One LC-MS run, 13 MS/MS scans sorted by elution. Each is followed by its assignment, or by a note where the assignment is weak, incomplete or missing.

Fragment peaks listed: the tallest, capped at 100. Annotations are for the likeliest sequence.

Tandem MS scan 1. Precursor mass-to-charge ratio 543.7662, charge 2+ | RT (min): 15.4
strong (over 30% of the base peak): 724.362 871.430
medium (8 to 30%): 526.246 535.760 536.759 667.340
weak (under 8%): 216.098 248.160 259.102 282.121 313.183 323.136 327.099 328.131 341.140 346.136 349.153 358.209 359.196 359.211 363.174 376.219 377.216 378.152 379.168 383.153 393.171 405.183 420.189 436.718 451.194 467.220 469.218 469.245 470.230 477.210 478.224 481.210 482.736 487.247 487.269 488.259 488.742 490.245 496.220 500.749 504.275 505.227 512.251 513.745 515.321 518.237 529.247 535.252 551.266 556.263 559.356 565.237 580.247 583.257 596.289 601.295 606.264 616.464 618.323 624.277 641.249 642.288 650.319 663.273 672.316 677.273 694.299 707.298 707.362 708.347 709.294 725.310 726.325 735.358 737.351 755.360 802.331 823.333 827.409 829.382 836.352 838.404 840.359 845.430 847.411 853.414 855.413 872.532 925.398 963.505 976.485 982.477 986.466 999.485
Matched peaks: {"248.160": "y(2) +TK", "376.219": "y(3) +Q", "504.275": "y(4) +Q", "667.340": "y(5) +Y", "724.362": "y(6) +G", "871.430": "y(7) +F", "999.485": "y(8) +Q", "216.098": "b(2) +SQ", "420.189": "b(4) +FG", "583.257": "b(5) +Y", "358.209": "y(3)-H2O", "359.196": "y(3)-NH3", "487.247": "y(4)-NH3", "650.319": "y(5)-NH3", "853.414": "y(7)-H2O", "346.136": "b(3)-NH3", "565.237": "b(5)-H2O", "535.252": "precursor-NH3++", "349.153": "int GYQ", "477.210": "int GYQQ", "496.220": "int QFGY"}
Sequence: SQFGYQQTK, near certain, 99%
Specificity: one end was not made by the enzyme | Residues the ladder does not order: T8-K9

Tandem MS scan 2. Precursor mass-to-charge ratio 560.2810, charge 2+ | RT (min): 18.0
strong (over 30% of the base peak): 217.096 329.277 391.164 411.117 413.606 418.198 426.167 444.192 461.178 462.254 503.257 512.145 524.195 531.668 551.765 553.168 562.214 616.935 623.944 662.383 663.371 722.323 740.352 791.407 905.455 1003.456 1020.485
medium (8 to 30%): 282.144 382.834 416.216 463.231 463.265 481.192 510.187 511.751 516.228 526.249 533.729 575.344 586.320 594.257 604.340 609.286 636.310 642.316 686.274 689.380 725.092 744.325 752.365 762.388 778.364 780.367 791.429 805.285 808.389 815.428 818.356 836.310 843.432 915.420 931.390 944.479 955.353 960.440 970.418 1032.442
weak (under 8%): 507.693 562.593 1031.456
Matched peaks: {"462.254": "y(4)", "575.344": "y(5) +I", "662.383": "y(6) +S", "791.407": "y(7) +E", "905.455": "y(8) +N", "1020.485": "y(9) +D", "1003.456": "y(9)-NH3", "740.352": "b(7)-NH3", "551.765": "precursor-NH3++"}
Sequence: VDNESIVTDK, near certain, 99%
Taxon: Flavobacterium johnsoniae | Specificity: one end was not made by the enzyme | Residues the ladder does not order: V7-K10

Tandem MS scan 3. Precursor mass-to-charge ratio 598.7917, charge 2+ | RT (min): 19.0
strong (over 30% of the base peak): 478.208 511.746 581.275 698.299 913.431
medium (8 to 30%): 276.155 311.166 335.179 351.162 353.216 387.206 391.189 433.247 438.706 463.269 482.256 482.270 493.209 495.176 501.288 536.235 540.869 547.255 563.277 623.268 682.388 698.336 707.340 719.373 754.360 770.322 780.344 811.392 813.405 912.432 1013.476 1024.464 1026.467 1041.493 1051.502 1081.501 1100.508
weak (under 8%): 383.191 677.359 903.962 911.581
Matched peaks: {"276.155": "y(2) +EK", "391.189": "y(3) +N[+0.9840]", "478.208": "y(4) +S", "698.299": "y(6) +GY", "811.392": "y(7) +L", "912.432": "y(8) +T", "719.373": "b(7)", "623.268": "y(5)-H2O", "511.746": "y(9)-H2O++", "482.256": "b(5)-NH3", "495.176": "int YSN[+0.9840]E"}
Sequence: VGQTLGYSN[+0.9840]EK, very likely, 95%
Taxon: Flavobacterium johnsoniae | Residues the ladder does not order: V1-Q3, G6-Y7, E10-K11

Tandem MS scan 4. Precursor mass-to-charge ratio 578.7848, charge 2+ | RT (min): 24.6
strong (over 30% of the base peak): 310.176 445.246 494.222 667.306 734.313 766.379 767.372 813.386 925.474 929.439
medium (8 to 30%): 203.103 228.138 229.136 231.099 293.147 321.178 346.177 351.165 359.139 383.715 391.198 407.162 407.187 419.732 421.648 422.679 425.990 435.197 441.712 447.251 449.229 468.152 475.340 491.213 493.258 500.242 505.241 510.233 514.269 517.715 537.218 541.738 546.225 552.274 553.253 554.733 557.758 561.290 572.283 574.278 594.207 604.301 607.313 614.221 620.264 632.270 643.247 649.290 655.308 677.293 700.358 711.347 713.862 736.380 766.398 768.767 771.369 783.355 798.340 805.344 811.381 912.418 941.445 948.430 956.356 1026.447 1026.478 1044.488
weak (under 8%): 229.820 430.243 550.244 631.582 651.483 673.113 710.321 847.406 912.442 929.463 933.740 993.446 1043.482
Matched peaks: {"310.176": "y(2) +YK", "552.274": "y(4) +QN", "667.306": "y(5) +N[+0.9840]", "766.379": "y(6) +V", "929.439": "y(7) +Y", "1043.482": "y(8) +N", "228.138": "b(2) +LN", "391.198": "b(3) +Y", "847.406": "b(7)", "293.147": "y(2)-NH3", "407.187": "y(3)-NH3", "912.418": "y(7)-NH3", "1026.447": "y(8)-NH3", "993.446": "b(8)-NH3"}
Sequence: LNYVN[+0.9840]QNYK, toss-up, 60% or LNYVNQN[+0.9840]YK, long shot, 25% or LNYVNQ[+0.9840]NYK, long shot, 10%
Taxon: Flavobacterium johnsoniae

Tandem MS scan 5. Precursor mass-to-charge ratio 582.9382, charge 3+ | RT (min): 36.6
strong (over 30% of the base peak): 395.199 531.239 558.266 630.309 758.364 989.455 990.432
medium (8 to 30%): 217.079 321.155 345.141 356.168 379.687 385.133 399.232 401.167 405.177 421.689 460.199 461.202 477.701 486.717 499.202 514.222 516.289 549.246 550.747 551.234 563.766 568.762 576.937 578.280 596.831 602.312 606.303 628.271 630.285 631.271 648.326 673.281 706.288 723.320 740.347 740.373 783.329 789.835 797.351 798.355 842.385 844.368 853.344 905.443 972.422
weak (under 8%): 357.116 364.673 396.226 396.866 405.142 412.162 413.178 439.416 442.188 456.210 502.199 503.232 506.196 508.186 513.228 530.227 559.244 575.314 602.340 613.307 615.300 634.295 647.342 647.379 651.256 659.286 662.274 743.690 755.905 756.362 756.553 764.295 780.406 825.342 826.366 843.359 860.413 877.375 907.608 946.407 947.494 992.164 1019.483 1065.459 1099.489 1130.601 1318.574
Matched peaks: {"395.199": "y(3) +GYR", "558.266": "y(4) +Y", "364.673": "y(6)++ +S[-18.0106]T", "842.385": "y(7) +N", "421.689": "y(7)++", "989.455": "y(8) +F", "460.199": "b(4)", "531.239": "b(5) +A", "630.309": "b(6) +V", "758.364": "b(7) +Q", "379.687": "b(7)++", "905.443": "b(8) +F", "1019.483": "b(9) +N", "321.155": "y(2)-NH3", "825.342": "y(7)-NH3", "413.178": "y(7)-NH3++", "972.422": "y(8)-NH3", "486.717": "y(8)-NH3++", "1099.489": "y(9)-H2O", "550.747": "y(9)-NH3++", "442.188": "b(4)-H2O", "513.228": "b(5)-H2O", "514.222": "b(5)-NH3", "740.347": "b(7)-H2O", "602.312": "a(6)", "576.937": "precursor-H2O+++", "217.079": "int TD", "401.167": "int DDAV"}
Sequence: KTDDAVQFNS[-18.0106]TYGYR, toss-up, 55% or KTDDAVQFNST[-18.0106]YGYR, long shot, 30%
Taxon: Flavobacterium johnsoniae

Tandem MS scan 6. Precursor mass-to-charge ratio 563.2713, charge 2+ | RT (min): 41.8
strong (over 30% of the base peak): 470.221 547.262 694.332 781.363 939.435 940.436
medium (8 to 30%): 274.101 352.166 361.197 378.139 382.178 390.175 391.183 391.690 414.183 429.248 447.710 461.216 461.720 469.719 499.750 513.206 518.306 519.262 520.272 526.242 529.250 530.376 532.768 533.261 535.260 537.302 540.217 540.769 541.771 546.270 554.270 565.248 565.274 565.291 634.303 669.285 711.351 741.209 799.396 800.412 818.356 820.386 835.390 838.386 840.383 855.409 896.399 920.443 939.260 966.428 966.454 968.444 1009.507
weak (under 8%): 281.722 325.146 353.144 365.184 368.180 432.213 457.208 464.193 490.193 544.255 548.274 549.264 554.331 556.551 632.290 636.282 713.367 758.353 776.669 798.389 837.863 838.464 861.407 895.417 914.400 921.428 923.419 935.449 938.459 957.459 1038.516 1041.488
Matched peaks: no assignments
Sequence: no reliable match

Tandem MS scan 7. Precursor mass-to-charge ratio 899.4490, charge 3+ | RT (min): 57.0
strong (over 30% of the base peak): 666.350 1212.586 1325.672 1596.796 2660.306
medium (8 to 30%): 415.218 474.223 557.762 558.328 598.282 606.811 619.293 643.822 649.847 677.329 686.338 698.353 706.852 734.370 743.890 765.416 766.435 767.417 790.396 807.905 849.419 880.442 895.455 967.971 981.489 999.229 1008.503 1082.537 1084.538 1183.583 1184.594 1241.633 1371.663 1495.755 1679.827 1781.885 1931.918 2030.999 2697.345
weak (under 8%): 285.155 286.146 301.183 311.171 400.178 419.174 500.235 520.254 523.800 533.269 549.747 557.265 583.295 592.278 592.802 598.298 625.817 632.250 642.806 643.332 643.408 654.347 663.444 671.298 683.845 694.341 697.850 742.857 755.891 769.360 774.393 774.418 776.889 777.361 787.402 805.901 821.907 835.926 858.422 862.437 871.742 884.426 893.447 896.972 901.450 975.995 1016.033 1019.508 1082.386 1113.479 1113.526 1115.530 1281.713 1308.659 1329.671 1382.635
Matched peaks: {"285.155": "y(5)++", "666.350": "y(6) +P", "765.416": "y(7) +V", "880.442": "y(8) +D", "981.489": "y(9) +T", "1082.537": "y(10) +T", "1183.583": "y(11) +T", "1371.663": "y(13) +ST", "686.338": "y(13)++", "849.419": "y(16)++ +NVI", "1184.594": "y(23)++", "558.328": "b(5)", "774.393": "b(7) +TD", "500.235": "b(10)++ +AD[-18.0106]G", "1113.526": "b(11) +N", "557.265": "b(11)++", "1212.586": "b(12) +V", "1325.672": "b(13) +I", "706.852": "b(14)++ +S", "807.905": "b(16)++ +TT", "858.422": "b(17)++ +T", "1931.918": "b(19) +TD", "2030.999": "b(20) +V", "862.437": "y(8)-H2O", "533.269": "y(10)-NH3++", "583.295": "y(11)-H2O++", "677.329": "y(13)-H2O++", "734.370": "y(14)-NH3++", "1679.827": "y(16)-H2O", "311.171": "b(3)-H2O", "598.282": "b(12)-NH3++", "1308.659": "b(13)-NH3", "697.850": "b(14)-H2O++", "698.353": "b(14)-NH3++", "1495.755": "b(15)-H2O", "1596.796": "b(16)-H2O", "301.183": "a(3)", "893.447": "precursor-H2O+++", "557.762": "b(11)++ isotope"}
Sequence: NTITKTDAD[-18.0106]GNVISTTTTDVPTSFSK, toss-up, 60% or NTITKT[-18.0106]DADGNVISTTTTDVPTSFSK, long shot, 15% or NTITKTD[-18.0106]ADGNVISTTTTDVPTSFSK, long shot, 10% or something else, long shot, 15%

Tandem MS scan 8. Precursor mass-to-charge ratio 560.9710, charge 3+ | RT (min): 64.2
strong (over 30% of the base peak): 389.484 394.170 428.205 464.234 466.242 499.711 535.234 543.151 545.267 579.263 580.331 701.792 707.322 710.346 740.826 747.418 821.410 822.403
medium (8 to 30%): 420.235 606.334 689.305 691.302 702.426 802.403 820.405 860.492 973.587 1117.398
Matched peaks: {"464.234": "y(4)", "579.263": "y(5) +D", "707.322": "y(6) +Q", "820.405": "y(7) +I", "466.242": "b(5)", "747.418": "b(8) +IPA", "860.492": "b(9) +I", "973.587": "b(10) +I", "689.305": "y(6)-H2O", "802.403": "y(7)-H2O", "821.410": "y(7) isotope"}
Sequence: SAHGLIPAIIQDSETK as its M+1 isotope, very likely, 90%
Taxon: Flavobacterium johnsoniae | Residues the ladder does not order: S1-L5, I6-A8, S13-K16

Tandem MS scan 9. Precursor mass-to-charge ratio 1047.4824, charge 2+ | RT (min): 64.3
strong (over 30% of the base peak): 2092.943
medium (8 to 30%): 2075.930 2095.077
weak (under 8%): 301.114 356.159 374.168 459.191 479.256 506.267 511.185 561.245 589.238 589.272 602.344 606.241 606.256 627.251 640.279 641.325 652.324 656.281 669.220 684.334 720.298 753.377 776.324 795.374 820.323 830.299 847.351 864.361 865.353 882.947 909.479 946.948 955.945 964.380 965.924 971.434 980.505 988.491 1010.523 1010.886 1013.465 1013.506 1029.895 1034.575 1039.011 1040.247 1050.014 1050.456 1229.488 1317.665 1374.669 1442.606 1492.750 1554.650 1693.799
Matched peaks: {"652.324": "y(6)", "753.377": "y(7) +T", "980.505": "y(10) +GGI", "1374.669": "y(14)", "301.114": "b(3) +NAN[+0.9840]", "459.191": "b(5) +TG", "606.256": "b(6) +F", "720.298": "b(7) +N", "864.361": "b(9) +GS", "1442.606": "b(15)"}
Sequence: NAN[+0.9840]TGFNGSYSGGITFGETAK, toss-up, 60% or N[+0.9840]ANTGFNGSYSGGITFGETAK, long shot, 25% or something else, long shot, 15%
Taxon: Flavobacterium johnsoniae

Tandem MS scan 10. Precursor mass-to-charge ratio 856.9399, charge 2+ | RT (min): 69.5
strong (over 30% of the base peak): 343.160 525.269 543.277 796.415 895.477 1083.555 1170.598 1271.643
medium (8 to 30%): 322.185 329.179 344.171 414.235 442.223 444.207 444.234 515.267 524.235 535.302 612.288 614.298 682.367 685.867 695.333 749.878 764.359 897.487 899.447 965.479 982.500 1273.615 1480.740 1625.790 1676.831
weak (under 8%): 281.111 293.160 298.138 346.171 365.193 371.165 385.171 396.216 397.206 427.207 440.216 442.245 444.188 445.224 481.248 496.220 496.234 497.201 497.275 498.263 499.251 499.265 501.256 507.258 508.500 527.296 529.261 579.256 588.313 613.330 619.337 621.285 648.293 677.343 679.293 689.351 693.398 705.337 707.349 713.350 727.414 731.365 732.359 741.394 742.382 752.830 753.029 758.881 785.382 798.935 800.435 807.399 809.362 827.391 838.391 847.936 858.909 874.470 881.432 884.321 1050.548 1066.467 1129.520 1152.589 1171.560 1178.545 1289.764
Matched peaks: {"322.185": "y(2) +FR", "535.302": "y(4) +NV", "682.367": "y(5) +F", "796.415": "y(6) +N", "895.477": "y(7) +V", "982.500": "y(8) +S", "1083.555": "y(9) +T", "1170.598": "y(10) +S", "1271.643": "y(11) +T", "685.867": "y(12)++ +V", "749.878": "y(13)++ +Q", "807.399": "y(14)++ +D", "343.160": "b(3) +VDQ", "442.223": "b(4) +V", "543.277": "b(5) +T", "731.365": "b(7) +ST", "965.479": "y(8)-NH3", "1152.589": "y(10)-H2O", "677.343": "y(12)-NH3++", "1480.740": "y(13)-H2O", "525.269": "b(5)-H2O", "612.288": "b(6)-H2O", "713.350": "b(7)-H2O", "899.447": "b(9)-H2O", "414.235": "a(4)", "847.936": "precursor-H2O++", "329.179": "int QVT", "444.207": "int DQVT"}
Sequence: VDQVTSTSVNFNVFR, near certain, 99%
Taxon: Flavobacterium johnsoniae | Specificity: one end was not made by the enzyme | Residues the ladder does not order: N12-V13, F14-R15

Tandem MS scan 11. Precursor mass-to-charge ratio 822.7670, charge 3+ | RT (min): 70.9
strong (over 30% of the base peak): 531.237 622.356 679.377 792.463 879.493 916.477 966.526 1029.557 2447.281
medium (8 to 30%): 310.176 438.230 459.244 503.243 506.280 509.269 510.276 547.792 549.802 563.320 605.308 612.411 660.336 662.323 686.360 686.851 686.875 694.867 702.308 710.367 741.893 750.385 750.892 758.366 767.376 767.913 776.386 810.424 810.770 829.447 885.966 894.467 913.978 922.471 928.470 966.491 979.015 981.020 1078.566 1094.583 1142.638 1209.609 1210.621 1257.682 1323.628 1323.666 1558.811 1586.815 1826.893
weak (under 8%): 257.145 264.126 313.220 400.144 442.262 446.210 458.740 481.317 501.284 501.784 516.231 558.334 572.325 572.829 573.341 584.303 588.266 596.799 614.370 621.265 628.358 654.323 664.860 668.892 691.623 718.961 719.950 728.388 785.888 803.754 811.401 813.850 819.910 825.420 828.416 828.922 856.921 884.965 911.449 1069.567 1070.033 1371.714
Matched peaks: {"310.176": "y(2) +YK", "438.230": "y(3) +Q", "509.269": "y(4) +A", "622.356": "y(5) +L", "679.377": "y(6) +G", "792.463": "y(7) +L", "879.493": "y(8) +S", "966.526": "y(9) +S", "1094.583": "y(10) +Q", "547.792": "y(10)++", "1209.609": "y(11) +D", "605.308": "y(11)++", "1323.666": "y(12) +N", "662.323": "y(12)++", "531.237": "b(5)", "829.447": "b(8) +KGI", "916.477": "b(9) +S", "458.740": "b(9)++", "1029.557": "b(10) +I", "1142.638": "b(11) +L", "1371.714": "b(13) +ND", "686.360": "b(13)++", "750.385": "b(14)++ +Q", "1586.815": "b(15) +S", "922.471": "b(18)++ +SLG", "979.015": "b(19)++ +L", "1078.566": "b(21)++ +AQ", "596.799": "y(11)-NH3++", "710.367": "y(13)-NH3++", "810.424": "y(15)-NH3++", "400.144": "b(4)-H2O", "506.280": "b(10)-H2O++", "563.320": "b(11)-NH3++", "828.416": "b(16)-H2O++", "884.965": "b(17)-H2O++", "1826.893": "b(18)-NH3", "1069.567": "b(21)-H2O++", "1070.033": "b(21)-NH3++", "503.243": "a(5)", "1558.811": "a(15)", "459.244": "b(9)++ isotope", "510.276": "y(4) isotope", "750.892": "b(14)++ isotope", "828.922": "b(16)-H2O++ isotope", "1210.621": "y(11) isotope"}
Sequence: TDSNIKGISILNDQSSLGLAQYK as its M+1 isotope, near certain, 99%
Taxon: Flavobacterium johnsoniae | Residues the ladder does not order: T1-I5, K6-I8, Y22-K23

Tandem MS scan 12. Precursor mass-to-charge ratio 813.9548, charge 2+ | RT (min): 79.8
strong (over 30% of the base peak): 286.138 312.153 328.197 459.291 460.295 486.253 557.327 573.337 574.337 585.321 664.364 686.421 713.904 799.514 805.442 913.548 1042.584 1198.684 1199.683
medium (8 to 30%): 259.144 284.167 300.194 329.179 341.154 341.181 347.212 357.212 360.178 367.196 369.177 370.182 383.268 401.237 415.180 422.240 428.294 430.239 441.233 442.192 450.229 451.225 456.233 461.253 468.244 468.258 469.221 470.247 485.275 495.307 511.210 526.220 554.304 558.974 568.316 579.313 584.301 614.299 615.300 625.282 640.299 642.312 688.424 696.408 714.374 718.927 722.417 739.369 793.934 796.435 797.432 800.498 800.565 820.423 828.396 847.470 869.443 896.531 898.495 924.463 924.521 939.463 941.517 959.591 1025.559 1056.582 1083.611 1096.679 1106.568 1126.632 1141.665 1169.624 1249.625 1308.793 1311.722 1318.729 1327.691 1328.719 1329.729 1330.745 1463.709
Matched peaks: {"459.291": "y(4)", "573.337": "y(5) +N", "686.421": "y(6) +L", "799.514": "y(7) +I", "913.548": "y(8) +N", "1042.584": "y(9) +E", "1141.665": "y(10) +V", "1198.684": "y(11) +G", "664.364": "y(12)++ +E", "713.904": "y(13)++ +V", "300.194": "b(3) +SLV", "486.253": "b(5) +EG", "585.321": "b(6) +V", "714.374": "b(7) +E", "828.396": "b(8) +N", "328.197": "y(3)-H2O", "329.179": "y(3)-NH3", "896.531": "y(8)-NH3", "1025.559": "y(9)-NH3", "468.244": "b(5)-H2O", "924.463": "b(9)-NH3", "557.327": "a(6)", "805.442": "precursor-NH3++", "415.180": "int EGVE", "1199.683": "y(11) isotope"}
Sequence: SLVEGVENILNLQAK, near certain, 99%
Taxon: Flavobacterium johnsoniae | Specificity: one end was not made by the enzyme | Residues the ladder does not order: S1-L2, L12-K15

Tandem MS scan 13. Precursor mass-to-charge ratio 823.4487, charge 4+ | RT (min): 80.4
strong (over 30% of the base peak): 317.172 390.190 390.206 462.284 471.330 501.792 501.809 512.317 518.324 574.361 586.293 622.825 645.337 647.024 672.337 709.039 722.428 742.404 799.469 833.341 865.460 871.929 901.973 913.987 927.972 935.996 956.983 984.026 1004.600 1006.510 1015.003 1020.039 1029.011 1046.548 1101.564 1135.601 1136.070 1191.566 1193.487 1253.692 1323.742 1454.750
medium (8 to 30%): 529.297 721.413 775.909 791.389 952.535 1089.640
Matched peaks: {"574.361": "y(6)", "501.809": "y(10)++", "1089.640": "y(11) +S", "1323.742": "y(13) +AY", "390.206": "b(3) +LFE", "927.972": "b(17)++", "1020.039": "b(19)++ +LA", "1101.564": "b(20)++ +Y", "586.293": "b(5)-NH3", "672.337": "b(6)-H2O", "1136.070": "b(21)-H2O++"}
Sequence: LFEVNSAEVSKHEN[+0.9840]VGLLAYSPLAFGVLTGK, likely, 65% or LFEVNSAEVSKHENVGLLAYSPLAFGVLTGK as its M+1 isotope, long shot, 15% or LFEVN[+0.9840]SAEVSKHENVGLLAYSPLAFGVLTGK, long shot, 10%
Taxon: Flavobacterium johnsoniae

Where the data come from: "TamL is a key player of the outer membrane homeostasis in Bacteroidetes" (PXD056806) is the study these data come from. organism=Flavobacterium johnsoniae. Conditions of this sample: medium: CYE medium. The sample was digested using trypsin. Tandem mass spectra were obtained on timsTOF Pro.